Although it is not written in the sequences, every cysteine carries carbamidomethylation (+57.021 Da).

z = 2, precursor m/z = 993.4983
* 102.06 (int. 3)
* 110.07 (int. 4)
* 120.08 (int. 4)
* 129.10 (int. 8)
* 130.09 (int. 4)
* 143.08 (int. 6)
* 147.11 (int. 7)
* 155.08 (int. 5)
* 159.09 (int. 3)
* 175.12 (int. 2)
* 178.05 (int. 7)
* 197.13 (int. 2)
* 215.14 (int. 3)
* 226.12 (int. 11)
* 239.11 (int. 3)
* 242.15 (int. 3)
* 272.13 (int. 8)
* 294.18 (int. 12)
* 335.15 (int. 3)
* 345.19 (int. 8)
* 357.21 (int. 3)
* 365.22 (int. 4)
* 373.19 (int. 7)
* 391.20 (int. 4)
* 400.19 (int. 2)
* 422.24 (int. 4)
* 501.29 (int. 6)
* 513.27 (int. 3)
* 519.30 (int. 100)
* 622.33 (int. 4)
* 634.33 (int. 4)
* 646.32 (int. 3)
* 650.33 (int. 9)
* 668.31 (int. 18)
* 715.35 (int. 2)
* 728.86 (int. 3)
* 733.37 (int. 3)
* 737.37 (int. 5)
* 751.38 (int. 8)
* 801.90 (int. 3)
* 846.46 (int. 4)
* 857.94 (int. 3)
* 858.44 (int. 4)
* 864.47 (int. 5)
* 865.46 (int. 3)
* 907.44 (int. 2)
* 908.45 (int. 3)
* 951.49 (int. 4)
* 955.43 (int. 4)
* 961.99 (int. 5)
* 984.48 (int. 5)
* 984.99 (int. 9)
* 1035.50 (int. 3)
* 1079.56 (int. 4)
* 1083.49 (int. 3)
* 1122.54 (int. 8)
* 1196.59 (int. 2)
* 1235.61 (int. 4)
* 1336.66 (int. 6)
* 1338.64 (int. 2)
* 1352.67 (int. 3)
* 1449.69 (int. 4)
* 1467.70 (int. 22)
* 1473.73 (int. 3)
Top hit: AAQ(+0.98)IGAHTLSGACLDPGAFK (99%)
Elemental formula: C86H136N24O28S
Monoisotopic mass: 1984.9677 Da
Explained intensity: 78%
Bond coverage: 14 of 19
Annotated peaks:
Imm-H: 110.07
Imm-F: 120.08
y1-H2O: 129.10
y1-NH3: 130.09
b2: 143.08
y1: 147.11
internal PG: 155.08
internal TL-H2O: 197.13
internal TL: 215.14
internal PGA: 226.12
internal HT: 239.11
internal IGA: 242.15
b3: 272.13
y2: 294.18
y3: 365.22
internal PGAF: 373.19
y4: 422.24
b6: 513.27
y5: 519.30
a7: 622.33
y6: 634.33
b7: 650.33
b8-H2O: 733.37
y14(2+): 737.37
b8: 751.38
b9-H2O: 846.46
y17(2+): 857.94
y17(2+) 13C: 858.44
b9: 864.47
y8: 907.44
y8 13C: 908.45
b10: 951.49
p-H2O(2+): 984.48
p-NH3(2+): 984.99
y10: 1035.50
b12: 1079.56
y11: 1122.54
y12: 1235.61
y13: 1336.66
b14: 1352.67
b15-H2O: 1449.69
b15: 1467.70
y14: 1473.73

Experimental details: The sample was obtained from Homo sapiens. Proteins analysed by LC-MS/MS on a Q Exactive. Experimental condition: method: Q Exactive, LC-MS/MS. The sample was digested using trypsin. Dissociation method: HCD.